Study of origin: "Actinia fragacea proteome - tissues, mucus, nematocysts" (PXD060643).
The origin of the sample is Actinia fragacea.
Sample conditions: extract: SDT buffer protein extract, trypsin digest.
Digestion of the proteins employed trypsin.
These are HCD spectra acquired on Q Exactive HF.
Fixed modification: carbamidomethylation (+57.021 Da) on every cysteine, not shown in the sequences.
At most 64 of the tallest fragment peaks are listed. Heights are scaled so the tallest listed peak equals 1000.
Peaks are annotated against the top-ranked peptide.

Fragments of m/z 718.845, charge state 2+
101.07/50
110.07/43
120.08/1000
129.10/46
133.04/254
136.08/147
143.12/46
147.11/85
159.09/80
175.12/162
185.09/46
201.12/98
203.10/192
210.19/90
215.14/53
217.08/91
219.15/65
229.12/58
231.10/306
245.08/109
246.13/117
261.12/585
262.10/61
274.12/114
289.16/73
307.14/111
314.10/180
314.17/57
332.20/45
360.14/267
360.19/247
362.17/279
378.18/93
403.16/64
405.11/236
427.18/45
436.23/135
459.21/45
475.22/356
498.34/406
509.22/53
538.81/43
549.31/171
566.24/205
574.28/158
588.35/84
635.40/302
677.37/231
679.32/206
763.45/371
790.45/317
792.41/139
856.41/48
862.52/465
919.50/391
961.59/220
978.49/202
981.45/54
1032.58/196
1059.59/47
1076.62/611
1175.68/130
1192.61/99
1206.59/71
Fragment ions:
mz,ion
175.12,y1 +R
289.16,y2 +N
436.23,y3 +F
549.31,y4 +L
677.37,y5 +Q
790.45,y6 +L
919.50,y7 +E
1032.58,y8 +L
1192.61,y9 +C
245.08,b2 +DE
405.11,b3 +C
217.08,a2
403.16,int. ECL
101.07,imm. Q
120.08,imm. F
133.04,imm. C(cam)
Possible sequences:
1. DECLELQLFNR: 99%
PTMs: only the fixed ones
Chemical formula: C61H97N17O21S
Bond coverage: 9 of 10
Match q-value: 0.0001
From protein: Spectrin alpha chain, non-erythrocytic 1-like (LOC116308157, A0A6P8J9G7)
Protein positions: 1389-1399
Observed mass: 1435.675 Da
Cleavage: one end was not made by the enzyme